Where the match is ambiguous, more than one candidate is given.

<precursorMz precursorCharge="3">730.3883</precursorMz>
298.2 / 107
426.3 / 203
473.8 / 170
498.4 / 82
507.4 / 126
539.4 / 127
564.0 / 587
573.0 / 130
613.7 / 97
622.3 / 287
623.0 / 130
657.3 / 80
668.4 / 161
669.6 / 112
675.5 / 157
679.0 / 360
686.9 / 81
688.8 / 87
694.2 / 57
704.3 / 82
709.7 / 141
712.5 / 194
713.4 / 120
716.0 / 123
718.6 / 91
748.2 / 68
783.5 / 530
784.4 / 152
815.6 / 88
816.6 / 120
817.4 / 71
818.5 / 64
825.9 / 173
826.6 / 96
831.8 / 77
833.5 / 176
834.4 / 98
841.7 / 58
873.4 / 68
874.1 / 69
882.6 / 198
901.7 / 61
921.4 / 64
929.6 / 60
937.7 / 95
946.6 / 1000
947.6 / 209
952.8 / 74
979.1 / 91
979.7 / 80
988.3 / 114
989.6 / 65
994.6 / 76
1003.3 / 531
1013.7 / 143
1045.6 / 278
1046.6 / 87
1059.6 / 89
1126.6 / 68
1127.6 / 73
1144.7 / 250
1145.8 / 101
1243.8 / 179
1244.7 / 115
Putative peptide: TIAQNFGTPTIVYDELQIR(+10.01), 99%
Modifications: a heavy SILAC label on R19; Molecular formula: C92[13C]6H155N21[15N]4O31; Mass error: +1.2 ppm; Share of listed intensity explained: 75%; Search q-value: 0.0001; Protein's organism: Staphylococcus aureus; Precursor neutral mass: 2188.143 Da; Order not fixed by the main ion series: T1-I2, Q4-N5, G7-T8, P9-I11
Assignments:
298.2  y2
426.3  y3
473.8  y7²⁺
507.4  b10-H2O²⁺
539.4  y4
564.0  b11-H2O²⁺
573.0  b11²⁺
622.3  b12²⁺
657.3  b6-H2O
668.4  y5
675.5  b6
679.0  y11²⁺
704.3  b13²⁺
783.5  y6
784.4  y6 13C
815.6  b8-H2O
825.9  b15²⁺
831.8  y14²⁺
833.5  b8
834.4  b8 13C
882.6  b16²⁺
929.6  y7-NH3
937.7  b17-H2O²⁺
946.6  y7
947.6  y7 13C
952.8  y16²⁺
979.1  y17-H2O²⁺
988.3  y17²⁺
1003.3  b18²⁺
1045.6  y8
1046.6  y8 13C
1126.6  b11-H2O
1127.6  b11-NH3
1144.7  b11
1145.8  b11 13C
1243.8  b12
1244.7  b12 13C

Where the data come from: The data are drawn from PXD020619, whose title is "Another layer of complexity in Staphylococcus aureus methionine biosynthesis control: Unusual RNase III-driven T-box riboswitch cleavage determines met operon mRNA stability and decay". Taxonomy: Staphylococcus aureus subsp. aureus str. Newman. Protein cleavage by trypsin. Acquired with CID fragmentation. Expect fragment mass errors of up to 0.5 m/z.